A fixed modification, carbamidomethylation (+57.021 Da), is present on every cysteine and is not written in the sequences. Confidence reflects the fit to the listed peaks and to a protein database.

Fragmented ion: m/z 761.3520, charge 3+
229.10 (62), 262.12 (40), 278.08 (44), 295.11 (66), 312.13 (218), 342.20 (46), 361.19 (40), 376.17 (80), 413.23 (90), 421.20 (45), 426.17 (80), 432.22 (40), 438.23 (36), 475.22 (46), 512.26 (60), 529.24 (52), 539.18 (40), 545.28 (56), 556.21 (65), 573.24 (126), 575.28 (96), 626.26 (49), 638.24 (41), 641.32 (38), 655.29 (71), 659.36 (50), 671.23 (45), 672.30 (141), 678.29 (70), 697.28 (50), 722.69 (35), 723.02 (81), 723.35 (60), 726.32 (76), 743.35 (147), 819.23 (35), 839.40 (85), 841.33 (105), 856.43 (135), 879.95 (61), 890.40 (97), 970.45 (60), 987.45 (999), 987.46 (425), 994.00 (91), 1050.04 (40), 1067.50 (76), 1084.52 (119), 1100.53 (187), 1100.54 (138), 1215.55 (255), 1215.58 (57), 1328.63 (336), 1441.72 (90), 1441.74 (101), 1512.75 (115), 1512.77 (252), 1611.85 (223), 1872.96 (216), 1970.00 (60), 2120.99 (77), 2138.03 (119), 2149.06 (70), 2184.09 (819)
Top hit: S(+79.97)QNNFVAILDLPEGEHQYK [99%]
Molecular formula: C98H149N26O35P; Monoisotopic mass: 2281.0416 Da; Precursor error: -3.3 ppm; Protein: 5'-AMP-activated protein kinase subunit beta-1 (Prkab1, P80386); Position in protein: 108-126; Measured neutral mass: 2281.034 Da; Order not shown by the fragments: S1-Q2, E13-E15, Q17-K19
Labelled peaks: 438.23 is y3, 575.28 is y4, 890.40 is y7, 987.45 is y8, 1100.54 is y9, 1215.55 is y10, 1328.63 is y11, 1441.74 is y12, 1512.77 is y13, 1611.85 is y14, 879.95 is y15++, 1872.96 is y16, 994.00 is y17++, 671.23 is b5, 841.33 is b7, 1067.50 is b9, 421.20 is y3-NH3, 1970.00 is y17-NH3, 312.13 is b3-H3PO4, 426.17 is b4-H3PO4, 573.24 is b5-H3PO4, 672.30 is b6-H3PO4, 743.35 is b7-H3PO4, 856.43 is b8-H3PO4, 262.12 is int(NF), 342.20 is int(ILD), 432.22 is int(NFVA), 678.29 is int(PEGEHQ)

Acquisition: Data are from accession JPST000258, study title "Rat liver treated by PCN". The sample comes from Rattus rattus. Rats received repeated oral doses of the PXR agonist pregnenolone 16alpha-carbonitrile (PCN) for 7 days, and liver was analysed by transcriptomics, proteomics, phosphoproteomics and metabolomics to understand PXR roles in non-genotoxic signalling and energy homeostasis. Homogenate supernatant, membrane and cytosolic fractions were analysed. The sample: material: liver. The protease used was trypsin. Data acquired on TripleTOF 5600.